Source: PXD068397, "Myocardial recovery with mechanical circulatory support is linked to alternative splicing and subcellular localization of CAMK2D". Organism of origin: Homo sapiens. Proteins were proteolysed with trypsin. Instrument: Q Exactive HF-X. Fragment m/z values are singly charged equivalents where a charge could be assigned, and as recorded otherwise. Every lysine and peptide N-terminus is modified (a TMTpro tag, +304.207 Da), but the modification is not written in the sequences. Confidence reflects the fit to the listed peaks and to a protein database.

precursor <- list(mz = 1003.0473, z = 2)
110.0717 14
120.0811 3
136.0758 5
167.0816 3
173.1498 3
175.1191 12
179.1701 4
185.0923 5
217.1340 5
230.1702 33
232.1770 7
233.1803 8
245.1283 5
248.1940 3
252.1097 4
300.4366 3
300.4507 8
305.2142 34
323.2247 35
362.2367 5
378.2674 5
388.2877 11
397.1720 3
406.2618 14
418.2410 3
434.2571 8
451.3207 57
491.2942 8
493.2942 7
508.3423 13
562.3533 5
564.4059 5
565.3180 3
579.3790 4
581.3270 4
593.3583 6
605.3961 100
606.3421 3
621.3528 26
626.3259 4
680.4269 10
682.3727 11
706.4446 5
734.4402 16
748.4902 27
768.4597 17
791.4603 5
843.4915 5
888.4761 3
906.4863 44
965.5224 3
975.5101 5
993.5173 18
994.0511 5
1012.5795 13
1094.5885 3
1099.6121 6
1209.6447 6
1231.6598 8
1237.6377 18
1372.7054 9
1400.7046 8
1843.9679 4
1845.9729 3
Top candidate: TSQLGDSPFYPGK
Posterior probability: 99%
PTMs: only the fixed ones
Formula: C79[13C]14H143N17[15N]4O27
Theoretical neutral mass: 2004.0813 Da
Precursor error: -0.6 ppm
Bonds covered: 11 of 12
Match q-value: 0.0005
Species: Homo sapiens
Neutral mass: 2004.080 Da
Residues whose order the peaks leave open: P8-F9
Annotated peaks: 120.0811 immonium F; 136.0758 immonium Y; 167.0816 internal SP-H2O; 185.0923 internal SP; 217.1340 internal PF-CO; 245.1283 internal PF; 305.2142 intact tag; 378.2674 a1; 406.2618 b1; 451.3207 y1; 493.2942 b2; 508.3423 y2; 593.3583 a3; 605.3961 y3; 621.3528 b3; 706.4446 a4; 734.4402 b4; 768.4597 y4; 791.4603 b5; 888.4761 b6-H2O; 906.4863 b6; 965.5224 a7; 975.5101 b7-H2O; 993.5173 b7; 994.0511 precursor-H2O 2+; 1012.5795 y6; 1099.6121 y7; 1209.6447 a9; 1237.6377 b9; 1372.7054 a10; 1400.7046 b10